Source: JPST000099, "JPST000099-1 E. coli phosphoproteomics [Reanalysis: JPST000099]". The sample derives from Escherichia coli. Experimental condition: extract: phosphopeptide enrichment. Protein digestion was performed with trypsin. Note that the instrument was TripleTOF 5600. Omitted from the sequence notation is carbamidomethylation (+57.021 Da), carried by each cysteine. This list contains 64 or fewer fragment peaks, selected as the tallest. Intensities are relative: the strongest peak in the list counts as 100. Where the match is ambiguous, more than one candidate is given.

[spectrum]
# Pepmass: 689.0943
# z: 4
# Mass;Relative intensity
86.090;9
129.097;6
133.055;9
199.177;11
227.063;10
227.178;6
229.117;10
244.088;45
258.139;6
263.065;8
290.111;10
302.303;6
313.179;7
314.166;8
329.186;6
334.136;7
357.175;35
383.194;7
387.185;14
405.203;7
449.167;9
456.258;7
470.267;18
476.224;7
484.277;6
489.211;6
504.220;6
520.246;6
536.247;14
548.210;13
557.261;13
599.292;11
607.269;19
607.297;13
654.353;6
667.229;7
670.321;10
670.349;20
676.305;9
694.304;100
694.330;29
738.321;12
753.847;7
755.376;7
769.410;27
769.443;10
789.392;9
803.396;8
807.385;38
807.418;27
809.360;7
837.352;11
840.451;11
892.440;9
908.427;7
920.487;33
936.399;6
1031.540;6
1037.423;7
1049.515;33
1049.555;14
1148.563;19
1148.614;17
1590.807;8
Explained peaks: 405.20 [y3 +EEK], 536.25 [y4 +M], 607.27 [y5 +A], 694.30 [y6 +S], 807.39 [y7 +I], 920.49 [y8 +L], 1049.52 [y9 +E], 755.38 [y13++], 357.18 [b3 +DQI], 470.27 [b4 +I], 599.29 [b5 +E], 670.35 [b6 +A], 769.41 [b7 +V], 840.45 [b8 +A], 387.19 [y3-H2O], 676.31 [y6-H2O], 789.39 [y7-H2O], 1590.81 [y14-H2O], 227.06 [b2-NH3], 329.19 [a3], 227.18 [int(II)], 484.28 [int(QIIE)]
Rank 1: DQIIEAVAAM(+15.99)SVM(+15.99)DVVELISAMEEK (99%)
Formula: C116H197N27O43S3
Matched intensity: 50%
Cleavages seen: 14 of 24
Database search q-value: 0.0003
Source protein: Large ribosomal subunit protein bL12 (rplL, P0A7K4)
Residues: 6-30